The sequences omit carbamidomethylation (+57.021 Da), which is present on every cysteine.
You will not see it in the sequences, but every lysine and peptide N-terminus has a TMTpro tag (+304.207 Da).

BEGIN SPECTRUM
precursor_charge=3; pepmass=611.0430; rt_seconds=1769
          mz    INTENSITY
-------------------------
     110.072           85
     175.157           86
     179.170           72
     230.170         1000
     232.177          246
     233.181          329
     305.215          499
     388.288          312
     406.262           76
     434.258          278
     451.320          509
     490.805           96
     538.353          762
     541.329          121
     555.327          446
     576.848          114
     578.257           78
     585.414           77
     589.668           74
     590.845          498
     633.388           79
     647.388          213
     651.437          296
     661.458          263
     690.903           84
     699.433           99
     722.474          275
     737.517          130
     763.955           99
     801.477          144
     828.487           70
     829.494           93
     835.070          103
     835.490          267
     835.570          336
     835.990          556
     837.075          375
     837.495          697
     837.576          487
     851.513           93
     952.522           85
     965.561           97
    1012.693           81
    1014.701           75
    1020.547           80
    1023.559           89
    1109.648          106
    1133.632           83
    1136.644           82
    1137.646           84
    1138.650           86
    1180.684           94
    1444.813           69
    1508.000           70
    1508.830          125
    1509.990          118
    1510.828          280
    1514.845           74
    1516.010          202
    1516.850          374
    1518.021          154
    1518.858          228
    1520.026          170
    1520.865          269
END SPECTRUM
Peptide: EKNEAISK 99%
Modifications: only the fixed ones; Intensity explained: 33%; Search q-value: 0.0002; Organism: Homo sapiens; Order not fixed by the main ion series: none
Peak annotations:
ion	m/z
y1+	451.320
y2+	538.353
y3+	651.437
y4+	722.474
y5+	851.513
y6+	965.561
y7++	699.433
b1+	434.258
b3++	490.805
b4+	1109.648
b4++	555.327
b5+	1180.684
b5++	590.845
b6++	647.388
b7++	690.903
a1+	406.262
tag ion	305.215

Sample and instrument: Proteolytic enzyme: trypsin. Note that fragmentation was by HCD.